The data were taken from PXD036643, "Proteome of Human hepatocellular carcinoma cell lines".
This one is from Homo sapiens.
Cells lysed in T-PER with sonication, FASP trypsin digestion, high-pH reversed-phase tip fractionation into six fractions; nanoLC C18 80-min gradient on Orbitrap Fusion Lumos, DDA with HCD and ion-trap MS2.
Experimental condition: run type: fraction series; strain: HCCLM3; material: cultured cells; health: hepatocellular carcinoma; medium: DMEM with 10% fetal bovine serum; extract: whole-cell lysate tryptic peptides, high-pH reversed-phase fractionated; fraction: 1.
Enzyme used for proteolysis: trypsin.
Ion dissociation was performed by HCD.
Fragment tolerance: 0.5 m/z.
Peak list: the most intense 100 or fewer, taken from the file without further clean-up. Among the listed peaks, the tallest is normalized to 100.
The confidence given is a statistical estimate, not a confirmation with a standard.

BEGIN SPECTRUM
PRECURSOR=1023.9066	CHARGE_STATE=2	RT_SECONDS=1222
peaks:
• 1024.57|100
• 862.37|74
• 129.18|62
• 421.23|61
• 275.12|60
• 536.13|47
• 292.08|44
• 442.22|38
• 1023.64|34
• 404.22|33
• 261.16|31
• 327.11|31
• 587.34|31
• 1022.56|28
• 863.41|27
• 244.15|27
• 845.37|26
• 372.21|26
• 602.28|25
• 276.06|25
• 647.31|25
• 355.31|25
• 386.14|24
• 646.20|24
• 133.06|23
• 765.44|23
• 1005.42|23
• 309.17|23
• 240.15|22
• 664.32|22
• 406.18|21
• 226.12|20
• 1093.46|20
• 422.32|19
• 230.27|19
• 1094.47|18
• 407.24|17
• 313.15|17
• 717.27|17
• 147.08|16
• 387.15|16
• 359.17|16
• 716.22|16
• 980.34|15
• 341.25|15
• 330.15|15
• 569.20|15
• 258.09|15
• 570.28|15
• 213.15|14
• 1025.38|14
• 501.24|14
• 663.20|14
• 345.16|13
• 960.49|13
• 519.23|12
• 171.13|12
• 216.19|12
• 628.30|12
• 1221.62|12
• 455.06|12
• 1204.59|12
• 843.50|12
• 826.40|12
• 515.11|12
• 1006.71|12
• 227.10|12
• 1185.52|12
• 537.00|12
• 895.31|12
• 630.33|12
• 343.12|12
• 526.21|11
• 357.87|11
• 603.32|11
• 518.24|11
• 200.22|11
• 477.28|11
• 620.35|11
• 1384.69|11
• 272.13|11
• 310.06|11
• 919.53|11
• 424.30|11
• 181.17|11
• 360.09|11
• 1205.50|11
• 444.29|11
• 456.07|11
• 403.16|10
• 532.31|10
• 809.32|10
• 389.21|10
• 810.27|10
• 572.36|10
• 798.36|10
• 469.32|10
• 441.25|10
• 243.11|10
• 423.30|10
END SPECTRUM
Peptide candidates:
#1 KENC[Carbamidomethyl]MYQAC[Carbamidomethyl]PTQDC[Carbamidomethyl]NK | 0.99
Modified residues: carbamidomethylation on C4, carbamidomethylation on C9 and carbamidomethylation on C14
Elemental formula: C80H127N25O30S4
Monoisotopic mass: 2045.8064 Da
Mass error: -3.8 ppm
Intensity explained: 38%
Bonds covered: 13 of 15
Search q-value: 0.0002
Protein: Replication protein A 70 kDa DNA-binding subunit (RPA1, P27694)
Protein's organism: Homo sapiens
Neutral mass: 2045.799 Da
Fragment matches: 862.37 -> y7; 129.18 -> y1-18; 421.23 -> y3; 536.13 -> y4; 404.22 -> y3-17; 261.16 -> y2; 863.41 -> y7 M+1; 244.15 -> y2-17; 845.37 -> y7-17; 372.21 -> b3; 646.20 -> b5-17; 765.44 -> y6; 240.15 -> b2-18; 664.32 -> y5; 1093.46 -> y9; 422.32 -> y3 M+1; 147.08 -> y1; 258.09 -> b2; 663.20 -> b5; 519.23 -> y4-17; 1221.62 -> y10; 826.40 -> b6; 515.11 -> b4-17; 1185.52 -> b9; 537.00 -> y4 M+1; 895.31 -> y14^2; 518.24 -> y4-18; 1384.69 -> y11; 403.16 -> y3-18; 532.31 -> b4; 809.32 -> b6-17; 798.36 -> a6; 243.11 -> y2-18